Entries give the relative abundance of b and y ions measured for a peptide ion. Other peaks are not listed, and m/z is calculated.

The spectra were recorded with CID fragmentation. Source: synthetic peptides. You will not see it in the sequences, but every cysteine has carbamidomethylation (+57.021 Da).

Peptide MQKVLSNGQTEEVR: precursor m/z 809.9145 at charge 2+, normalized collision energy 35
{260.106, 12%} b2
{274.187, 9%} y2
{388.201, 9%} b3
{403.230, 7%} y3
{487.270, 45%} b4
{532.273, 7%} y4
{600.354, 30%} b5
{633.320, 15%} y5
{673.324, 2%} b12++
{680.365, 77%} y12++
{687.386, 10%} b6
{744.394, 6%} y13++
{761.379, 8%} y6
{801.429, 57%} b7
{818.400, 22%} y7
{858.450, 2%} b8
{932.443, 31%} y8
{986.509, 4%} b9
{1019.475, 84%} y9
{1087.556, 3%} b10
{1132.559, 100%} y10
{1216.599, 6%} b11
{1231.628, 46%} y11
{1345.642, 9%} b12
{1359.723, 11%} y12
{1444.710, 7%} b13

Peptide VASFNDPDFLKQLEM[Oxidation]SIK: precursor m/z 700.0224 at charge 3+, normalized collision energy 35
{494.264, 1%} y4
{617.809, 2%} b11++
{623.307, 2%} y5
{626.852, 3%} y10++
{634.283, 2%} b6
{732.892, 22%} y12++
{790.405, 8%} y13++
{847.427, 33%} y14++
{864.450, 5%} y7
{920.961, 16%} y15++
{964.477, 100%} y16++
{999.996, 12%} y17++

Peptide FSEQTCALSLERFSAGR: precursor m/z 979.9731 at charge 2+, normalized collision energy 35
{303.178, 5%} y3
{364.150, 2%} b3
{390.210, 18%} y4
{468.257, 6%} y8++
{492.209, 3%} b4
{511.773, 11%} y9++
{537.278, 52%} y5
{568.315, 9%} y10++
{593.257, 6%} b5
{603.833, 12%} y11++
{683.848, 6%} y12++
{693.379, 38%} y6
{711.838, 8%} b12++
{734.372, 22%} y13++
{753.287, 3%} b6
{785.372, 6%} b13++
{798.402, 100%} y14++
{822.422, 8%} y7
{824.324, 2%} b7
{828.888, 11%} b14++
{862.923, 11%} y15++
{864.406, 6%} b15++
{906.439, 17%} y16++
{935.506, 35%} y8
{937.408, 23%} b8
{1022.538, 15%} y9
{1137.525, 2%} b10
{1206.659, 8%} y11
{1266.567, 6%} b11
{1422.668, 23%} b12
{1467.737, 3%} y13
{1569.737, 3%} b13
{1656.769, 6%} b14
{1727.806, 2%} b15
{1784.827, 26%} b16

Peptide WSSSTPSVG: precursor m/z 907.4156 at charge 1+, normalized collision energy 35
{359.193, 100%} y4
{361.151, 3%} b3
{460.240, 22%} y5
{547.272, 8%} y6
{549.230, 22%} b5
{634.304, 14%} y7
{646.283, 3%} b6
{721.336, 4%} y8
{733.315, 9%} b7
{832.384, 69%} b8

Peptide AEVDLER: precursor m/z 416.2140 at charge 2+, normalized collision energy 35
{175.119, 3%} y1
{201.087, 69%} b2
{300.155, 10%} b3
{304.162, 4%} y2
{316.174, 4%} y5++
{380.695, 3%} y6++
{528.266, 3%} b5
{532.273, 34%} y4
{631.341, 100%} y5
{657.309, 2%} b6